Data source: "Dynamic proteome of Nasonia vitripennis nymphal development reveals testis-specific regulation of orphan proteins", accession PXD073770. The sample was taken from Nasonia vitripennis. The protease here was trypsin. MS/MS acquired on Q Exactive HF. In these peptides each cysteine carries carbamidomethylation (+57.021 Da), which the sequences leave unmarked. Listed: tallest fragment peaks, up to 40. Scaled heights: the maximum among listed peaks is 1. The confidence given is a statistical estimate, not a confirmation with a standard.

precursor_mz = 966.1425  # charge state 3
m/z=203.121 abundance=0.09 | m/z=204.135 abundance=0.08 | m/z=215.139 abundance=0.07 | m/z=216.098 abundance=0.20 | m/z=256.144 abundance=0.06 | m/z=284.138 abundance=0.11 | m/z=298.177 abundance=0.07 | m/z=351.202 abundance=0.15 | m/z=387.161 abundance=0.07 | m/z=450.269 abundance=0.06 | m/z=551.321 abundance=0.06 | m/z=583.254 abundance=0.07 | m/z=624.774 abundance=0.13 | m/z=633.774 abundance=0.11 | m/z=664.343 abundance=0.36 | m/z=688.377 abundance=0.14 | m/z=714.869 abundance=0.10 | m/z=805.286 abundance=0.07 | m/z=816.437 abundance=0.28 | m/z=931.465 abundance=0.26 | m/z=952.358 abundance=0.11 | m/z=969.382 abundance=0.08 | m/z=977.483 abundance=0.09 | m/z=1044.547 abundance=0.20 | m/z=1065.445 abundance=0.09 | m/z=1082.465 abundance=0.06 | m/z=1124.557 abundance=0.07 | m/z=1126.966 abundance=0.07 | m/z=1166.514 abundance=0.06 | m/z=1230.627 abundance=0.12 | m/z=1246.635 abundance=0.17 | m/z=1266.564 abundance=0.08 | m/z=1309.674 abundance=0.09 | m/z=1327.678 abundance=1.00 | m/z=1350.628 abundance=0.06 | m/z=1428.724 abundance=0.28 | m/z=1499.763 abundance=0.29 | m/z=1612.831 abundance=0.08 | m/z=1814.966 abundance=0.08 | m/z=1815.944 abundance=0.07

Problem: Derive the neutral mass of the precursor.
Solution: Result 2895.406 Da; calc: (m/z − 1.00728) × 3.

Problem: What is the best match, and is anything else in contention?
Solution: NTNGCQFFITTIATPWLDGAHTVFGK [high, 99%]

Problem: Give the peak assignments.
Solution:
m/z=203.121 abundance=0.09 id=? | m/z=204.135 abundance=0.08 id=y2 | m/z=215.139 abundance=0.07 id=internal IT | m/z=216.098 abundance=0.20 id=b2 | m/z=256.144 abundance=0.06 id=internal PW-CO | m/z=284.138 abundance=0.11 id=internal PW | m/z=298.177 abundance=0.07 id=? | m/z=351.202 abundance=0.15 id=y3 | m/z=387.161 abundance=0.07 id=b4 | m/z=450.269 abundance=0.06 id=y4 | m/z=551.321 abundance=0.06 id=y5 | m/z=583.254 abundance=0.07 id=? | m/z=624.774 abundance=0.13 id=? | m/z=633.774 abundance=0.11 id=? | m/z=664.343 abundance=0.36 id=y12++ | m/z=688.377 abundance=0.14 id=y6 | m/z=714.869 abundance=0.10 id=y13++ | m/z=805.286 abundance=0.07 id=b7-NH3 | m/z=816.437 abundance=0.28 id=y8 | m/z=931.465 abundance=0.26 id=y9 | m/z=952.358 abundance=0.11 id=b8-NH3 | m/z=969.382 abundance=0.08 id=b8 | m/z=977.483 abundance=0.09 id=? | m/z=1044.547 abundance=0.20 id=y10 | m/z=1065.445 abundance=0.09 id=b9-NH3 | m/z=1082.465 abundance=0.06 id=b9 | m/z=1124.557 abundance=0.07 id=? | m/z=1126.966 abundance=0.07 id=? | m/z=1166.514 abundance=0.06 id=? | m/z=1230.627 abundance=0.12 id=y11 | m/z=1246.635 abundance=0.17 id=y22-H2O++ | m/z=1266.564 abundance=0.08 id=b11-H2O | m/z=1309.674 abundance=0.09 id=y12-H2O | m/z=1327.678 abundance=1.00 id=y12 | m/z=1350.628 abundance=0.06 id=? | m/z=1428.724 abundance=0.28 id=y13 | m/z=1499.763 abundance=0.29 id=y14 | m/z=1612.831 abundance=0.08 id=y15 | m/z=1814.966 abundance=0.08 id=? | m/z=1815.944 abundance=0.07 id=?

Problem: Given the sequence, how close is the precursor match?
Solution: From the calculated m/z, 966.1411, an error of +1.5 ppm follows.

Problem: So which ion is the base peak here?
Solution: Assignment for m/z 1327.678: y12, i.e. the last 12 residues (PWLDGAHTVFGK), charge 1+.

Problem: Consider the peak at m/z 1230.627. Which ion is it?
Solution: m/z 1230.627 is due to y11, that is, the last 11 residues (WLDGAHTVFGK), charge 1+.

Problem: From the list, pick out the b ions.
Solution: b2, b4, b8 and b9.